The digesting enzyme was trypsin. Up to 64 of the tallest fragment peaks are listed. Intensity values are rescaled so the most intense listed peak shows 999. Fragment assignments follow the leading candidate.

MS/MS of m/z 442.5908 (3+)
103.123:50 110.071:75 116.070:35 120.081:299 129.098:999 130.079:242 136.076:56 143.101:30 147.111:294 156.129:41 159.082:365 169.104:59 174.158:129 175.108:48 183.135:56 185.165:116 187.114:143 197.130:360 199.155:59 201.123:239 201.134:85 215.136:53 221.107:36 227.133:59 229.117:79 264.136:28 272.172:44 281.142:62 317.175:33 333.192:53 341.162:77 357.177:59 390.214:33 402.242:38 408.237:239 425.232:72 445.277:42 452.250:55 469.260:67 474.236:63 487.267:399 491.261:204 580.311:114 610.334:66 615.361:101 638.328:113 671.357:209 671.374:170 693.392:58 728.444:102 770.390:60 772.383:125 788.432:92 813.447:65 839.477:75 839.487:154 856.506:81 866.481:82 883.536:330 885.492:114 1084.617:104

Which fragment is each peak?
147.11 [y_1 +K]; 333.19 [y_2 +W]; 390.21 [y_3 +G]; 487.27 [y_4 +P]; 615.36 [y_5 +K]; 728.44 [y_6 +L]; 856.51 [y_7 +Q]; 1084.62 [y_9 +DI]; 357.18 [b_3 +QID]; 839.48 [y_7-NH3]; 452.25 [b_4-H2O]; 580.31 [b_5-H2O]; 693.39 [b_6-H2O]; 341.16 [int. PGW]

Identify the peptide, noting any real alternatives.
QIDIQLKPGWK 0.99

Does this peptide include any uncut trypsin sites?
Count: 0.

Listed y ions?
y1, y2, y3, y4, y5, y6, y7 and y9.

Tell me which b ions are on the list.
b3.

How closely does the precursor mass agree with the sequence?
Error +0.2 ppm vs. calculated m/z 442.5907.